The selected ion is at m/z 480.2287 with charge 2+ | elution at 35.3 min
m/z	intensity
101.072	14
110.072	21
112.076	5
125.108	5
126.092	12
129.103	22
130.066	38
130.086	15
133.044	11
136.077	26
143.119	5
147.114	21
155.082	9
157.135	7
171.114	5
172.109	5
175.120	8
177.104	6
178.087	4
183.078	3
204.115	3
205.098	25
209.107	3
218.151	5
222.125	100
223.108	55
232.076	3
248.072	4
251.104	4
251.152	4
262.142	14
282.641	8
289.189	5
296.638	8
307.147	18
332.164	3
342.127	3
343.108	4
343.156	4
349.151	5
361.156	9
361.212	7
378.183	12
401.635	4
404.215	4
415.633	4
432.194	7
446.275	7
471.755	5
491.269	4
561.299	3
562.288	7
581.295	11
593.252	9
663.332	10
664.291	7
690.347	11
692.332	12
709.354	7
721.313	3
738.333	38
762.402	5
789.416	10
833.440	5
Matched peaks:
ion	m/z
y1 +K	147.114
y2 +D	262.142
y3 +V	361.212
y5 +GY	581.295
y6 +Q	709.354
b2 +SY	251.104
y1-H2O	129.103
y1-NH3	130.086
y5-NH3++	282.641
y6-NH3	692.332
b3-H2O	361.156
a2	223.108
internal YQG	349.151
Imm-Q	101.072
Imm-Y	136.077
Best candidate: SYQGYVDK (high, 99%)
Modified residues: none
Elemental formula: C43H62N10O15
Calculated monoisotopic mass: 958.4396 Da
Precursor mass error: +3.4 ppm
Intensity explained: 32%
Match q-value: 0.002
Measured neutral mass: 958.443 Da

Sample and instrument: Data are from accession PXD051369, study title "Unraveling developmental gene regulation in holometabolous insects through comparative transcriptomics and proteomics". The sample was sourced from Bombyx mori. Sample conditions: material: whole animal; time: egg, freshly laid (white); stage: egg. Proteolytic enzyme: trypsin. Fragmentation by HCD; spectra measured on Orbitrap Exploris 480.